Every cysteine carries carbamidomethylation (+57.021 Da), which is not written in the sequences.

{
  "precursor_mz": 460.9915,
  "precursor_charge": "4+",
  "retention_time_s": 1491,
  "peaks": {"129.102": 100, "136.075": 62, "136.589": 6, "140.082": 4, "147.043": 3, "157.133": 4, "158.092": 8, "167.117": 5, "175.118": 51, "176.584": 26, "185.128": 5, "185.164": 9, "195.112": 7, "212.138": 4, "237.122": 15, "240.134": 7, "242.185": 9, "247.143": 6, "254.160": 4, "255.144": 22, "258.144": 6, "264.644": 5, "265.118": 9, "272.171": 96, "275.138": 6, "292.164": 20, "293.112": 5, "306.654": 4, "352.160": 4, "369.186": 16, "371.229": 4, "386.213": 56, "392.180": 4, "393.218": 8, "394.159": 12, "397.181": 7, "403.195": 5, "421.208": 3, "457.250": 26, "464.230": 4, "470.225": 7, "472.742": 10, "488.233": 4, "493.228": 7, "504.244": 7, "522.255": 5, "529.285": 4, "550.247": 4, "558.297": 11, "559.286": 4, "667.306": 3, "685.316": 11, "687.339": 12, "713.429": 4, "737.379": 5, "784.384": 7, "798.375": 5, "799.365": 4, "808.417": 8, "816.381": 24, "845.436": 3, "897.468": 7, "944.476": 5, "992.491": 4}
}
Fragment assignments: 175.118 y1+ +R, 272.171 y2+ +P, 136.589 y2++, 386.213 y3+ +N, 457.250 y4+ +A, 558.297 y5+ +T, 687.339 y6+ +E, 816.381 y7+ +E, 944.476 y8+ +K, 472.742 y8++, 529.285 y9++ +L, 292.164 b2+ +YK, 685.316 b5+ +TYE, 784.384 b6+ +V, 897.468 b7+ +L, 158.092 y1-NH3+, 254.160 y2-H2O+, 255.144 y2-NH3+, 369.186 y3-NH3+, 798.375 y7-H2O+, 464.230 y8-NH3++, 275.138 b2-NH3+, 667.306 b5-H2O+, 237.122 internal-TY-CO, 240.134 internal-KE-H2O, 242.185 internal-LK, 258.144 internal-KE, 265.118 internal-TY, 293.112 internal-YE, 371.229 internal-LKE, 392.180 internal-YEV, 394.159 internal-TYE, 488.233 internal-KEET, 493.228 internal-TYEV, 522.255 internal-KTYE, 136.075 Y immonium
Peptide: YKTYEVLKEETANPR, probability 98%
Elemental formula: C82H129N21O27
Monoisotopic mass: 1839.9367 Da
Matched intensity: 68%
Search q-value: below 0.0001
Protein: sulfate adenylyltransferase (PHATRDRAFT_42282, B7GA44)
Order not fixed by the main ion series: Y1-K2, T3-E5

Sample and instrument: Sample: Phaeodactylum tricornutum. Sample conditions: material: cells. Proteins were digested with trypsin. Data were collected on Q Exactive Plus.